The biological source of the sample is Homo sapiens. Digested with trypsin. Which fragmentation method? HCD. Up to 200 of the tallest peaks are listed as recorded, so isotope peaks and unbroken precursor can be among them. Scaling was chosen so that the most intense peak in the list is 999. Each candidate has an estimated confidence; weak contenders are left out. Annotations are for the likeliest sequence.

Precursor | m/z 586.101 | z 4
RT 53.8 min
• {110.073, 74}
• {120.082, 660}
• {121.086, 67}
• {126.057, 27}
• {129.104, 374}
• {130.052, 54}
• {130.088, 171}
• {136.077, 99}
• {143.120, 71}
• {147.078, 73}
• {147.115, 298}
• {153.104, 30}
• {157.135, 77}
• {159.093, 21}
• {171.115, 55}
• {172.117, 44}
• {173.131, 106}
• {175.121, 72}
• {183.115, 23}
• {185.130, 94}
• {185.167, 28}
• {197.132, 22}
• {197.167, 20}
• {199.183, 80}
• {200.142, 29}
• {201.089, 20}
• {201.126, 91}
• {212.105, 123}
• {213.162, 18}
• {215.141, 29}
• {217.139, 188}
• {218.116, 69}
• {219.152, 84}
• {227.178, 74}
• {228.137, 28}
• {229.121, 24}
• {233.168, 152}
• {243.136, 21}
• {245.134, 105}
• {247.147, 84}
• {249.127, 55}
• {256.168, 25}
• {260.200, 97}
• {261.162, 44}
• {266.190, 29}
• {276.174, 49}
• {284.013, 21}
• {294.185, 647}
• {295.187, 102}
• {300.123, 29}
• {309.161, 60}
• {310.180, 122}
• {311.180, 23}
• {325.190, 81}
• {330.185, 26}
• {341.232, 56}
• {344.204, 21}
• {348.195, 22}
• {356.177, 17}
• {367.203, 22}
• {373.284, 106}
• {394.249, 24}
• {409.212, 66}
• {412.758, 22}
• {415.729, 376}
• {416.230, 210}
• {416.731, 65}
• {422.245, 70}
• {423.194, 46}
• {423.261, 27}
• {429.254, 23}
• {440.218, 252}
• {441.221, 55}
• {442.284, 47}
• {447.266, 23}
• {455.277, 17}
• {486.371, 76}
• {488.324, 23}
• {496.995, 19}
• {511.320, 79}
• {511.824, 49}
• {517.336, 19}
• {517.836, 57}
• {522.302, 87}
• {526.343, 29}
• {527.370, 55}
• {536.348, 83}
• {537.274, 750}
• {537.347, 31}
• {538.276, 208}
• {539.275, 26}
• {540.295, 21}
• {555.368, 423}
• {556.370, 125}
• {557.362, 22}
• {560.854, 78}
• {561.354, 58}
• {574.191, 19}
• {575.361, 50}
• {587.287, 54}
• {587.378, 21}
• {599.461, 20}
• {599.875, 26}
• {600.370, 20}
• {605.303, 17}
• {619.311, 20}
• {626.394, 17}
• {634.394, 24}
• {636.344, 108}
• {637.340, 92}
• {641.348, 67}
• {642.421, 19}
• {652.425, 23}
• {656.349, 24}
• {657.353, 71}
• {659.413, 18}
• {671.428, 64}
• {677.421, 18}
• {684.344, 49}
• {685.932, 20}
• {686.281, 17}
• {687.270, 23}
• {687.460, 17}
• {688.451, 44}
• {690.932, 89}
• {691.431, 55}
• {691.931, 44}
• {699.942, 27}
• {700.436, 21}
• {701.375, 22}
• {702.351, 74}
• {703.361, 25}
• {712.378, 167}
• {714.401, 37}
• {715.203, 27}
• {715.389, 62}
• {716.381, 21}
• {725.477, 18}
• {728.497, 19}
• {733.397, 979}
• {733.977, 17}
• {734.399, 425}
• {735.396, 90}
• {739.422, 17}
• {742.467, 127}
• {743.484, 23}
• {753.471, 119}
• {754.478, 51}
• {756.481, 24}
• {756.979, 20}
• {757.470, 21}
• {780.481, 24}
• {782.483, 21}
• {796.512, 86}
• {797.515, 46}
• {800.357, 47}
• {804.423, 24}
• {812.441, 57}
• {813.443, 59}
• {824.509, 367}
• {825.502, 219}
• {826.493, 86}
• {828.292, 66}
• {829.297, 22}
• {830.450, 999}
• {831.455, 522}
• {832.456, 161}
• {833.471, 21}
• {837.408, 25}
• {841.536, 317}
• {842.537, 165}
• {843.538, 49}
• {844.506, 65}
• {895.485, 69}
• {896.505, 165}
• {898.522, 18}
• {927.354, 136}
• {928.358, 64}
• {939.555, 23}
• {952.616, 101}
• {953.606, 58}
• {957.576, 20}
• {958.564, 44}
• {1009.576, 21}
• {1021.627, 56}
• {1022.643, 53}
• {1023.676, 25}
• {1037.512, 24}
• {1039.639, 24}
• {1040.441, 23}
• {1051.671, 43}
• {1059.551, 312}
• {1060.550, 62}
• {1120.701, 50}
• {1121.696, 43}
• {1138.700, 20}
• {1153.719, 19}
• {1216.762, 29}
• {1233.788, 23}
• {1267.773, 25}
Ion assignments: Imm-F 120.08, Imm-F iso1 121.09, y1-H2O 129.10, y1-NH3 130.09, y1 147.12, a2 157.14, IS-CO internal 173.13, IS-H2O internal 183.12, b2 185.13, TL-H2O internal 197.13, AK internal 200.14, IS internal 201.13, PN internal 212.11, TL internal 215.14, VF-CO internal 219.15, NL internal 228.14, LD internal 229.12, FI-CO internal 233.17, VF internal 247.15, FI internal 261.16, y2-H2O 276.17, y2 294.19, y2 iso1 295.19, PPN internal 309.16, PNL internal 325.19, FIS-H2O internal 330.19, b3 341.23, FIS internal 348.20, y6^2 367.20, y3 409.21, b8^2 412.76, y7^2 415.73, y7^2 iso1 416.23, y7^2 iso2 416.73, LPPN internal 422.25, PNLD internal 440.22, PNLD internal iso1 441.22, b4 442.28, VFIS internal 447.27, b10-H2O^2 517.34, y4 522.30, b10^2 526.34, a5 527.37, PPNLD internal 537.27, PPNLD internal iso1 538.28, PPNLD internal iso2 539.28, b5 555.37, b5 iso1 556.37, PNLDF internal 587.29, b11^2 599.88, y5-NH3 619.31, y5 636.34, b6 652.43, PPNLDF internal 684.34, b13-H2O^2 690.93, b13-H2O^2 iso1 691.43, b13-H2O^2 iso2 691.93, b13^2 699.94, y6-H2O 715.39, a7 725.48, y6 733.40, y6 iso1 734.40, y6 iso2 735.40, b7 753.47, b7 iso1 754.48, b14^2 756.48, b14^2 iso1 756.98, a8 796.51, a8 iso1 797.52, y7-H2O 812.44, y7-H2O iso1 813.44, b8 824.51, y7 830.45, y7 iso1 831.46, y7 iso2 832.46, a10 1023.68, b10 1051.67
Top hit: ALRTLPTAKVFISLPPNLDFK (confidence 0.99)
Modified residues: none
Calculated mass: 2340.3569 Da
Protein match: Tubulin monoglycylase TTLL3 (TTLL3, Q9Y4R7)
Location: 611-631
Species: Homo sapiens
Precursor neutral mass: 2340.375 Da